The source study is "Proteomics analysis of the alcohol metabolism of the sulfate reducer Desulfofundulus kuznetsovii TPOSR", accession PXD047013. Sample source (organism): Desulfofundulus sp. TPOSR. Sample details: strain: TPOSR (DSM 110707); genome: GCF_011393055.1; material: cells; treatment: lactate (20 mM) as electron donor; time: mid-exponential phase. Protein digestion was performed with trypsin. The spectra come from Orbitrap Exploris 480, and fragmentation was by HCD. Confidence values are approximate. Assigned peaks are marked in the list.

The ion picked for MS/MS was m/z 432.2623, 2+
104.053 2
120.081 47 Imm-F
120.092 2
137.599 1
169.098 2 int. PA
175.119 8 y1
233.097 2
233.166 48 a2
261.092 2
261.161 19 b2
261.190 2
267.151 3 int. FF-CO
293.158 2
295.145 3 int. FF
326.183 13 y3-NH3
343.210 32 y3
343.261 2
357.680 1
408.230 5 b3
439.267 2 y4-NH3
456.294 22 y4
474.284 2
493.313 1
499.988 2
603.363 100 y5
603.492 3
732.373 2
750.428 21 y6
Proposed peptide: LFFLPAR
Estimated confidence: almost certain, 99%
Error: +4.1 ppm; Explained intensity: 93%; Backbone bonds with an ion: 5 of 6; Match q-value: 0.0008; Neutral mass: 862.510 Da; Order not fixed by the main ion series: P5-A6